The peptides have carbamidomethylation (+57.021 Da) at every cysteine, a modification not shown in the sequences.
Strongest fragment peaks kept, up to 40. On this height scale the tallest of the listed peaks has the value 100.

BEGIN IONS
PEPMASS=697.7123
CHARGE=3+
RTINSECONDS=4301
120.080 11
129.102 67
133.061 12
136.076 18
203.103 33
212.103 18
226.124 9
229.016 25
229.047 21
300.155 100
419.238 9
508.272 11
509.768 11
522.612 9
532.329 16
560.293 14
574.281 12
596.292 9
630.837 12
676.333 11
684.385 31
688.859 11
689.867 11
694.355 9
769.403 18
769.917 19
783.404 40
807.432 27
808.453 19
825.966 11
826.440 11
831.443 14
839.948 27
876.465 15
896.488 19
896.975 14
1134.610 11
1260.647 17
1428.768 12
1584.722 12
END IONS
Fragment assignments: 203.103 = y2, 300.155 = y3, 694.355 = b6, 807.432 = b7, 509.768 = b9^2, 574.281 = b10^2, 1260.647 = b11, 630.837 = b11^2, 1428.768 = b13, 783.404 = b14^2, 839.948 = b15^2, 896.488 = b16^2, 676.333 = b6-H2O, 831.443 = b15-NH3^2, 212.103 = internal PN, 419.238 = internal LPAH
Peptide matches:
- KLEGHELPNELPAHLLPPS (99%)
Molecular formula: C95H151N25O28 | Mass error: -0.5 ppm | Explained intensity: 48% | Taxon: Homo sapiens | Precursor neutral mass: 2090.115 Da | Order taken from the database: K1-E6, P8-N9, P12-A13, P18-S19

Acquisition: The sample was prepared from Homo sapiens. Experimental condition: material: frontal cortex; clinical group: Alzheimer's disease. The proteins were cleaved with Lys-N. The instrument was Orbitrap Eclipse, and the fragmentation method was HCD.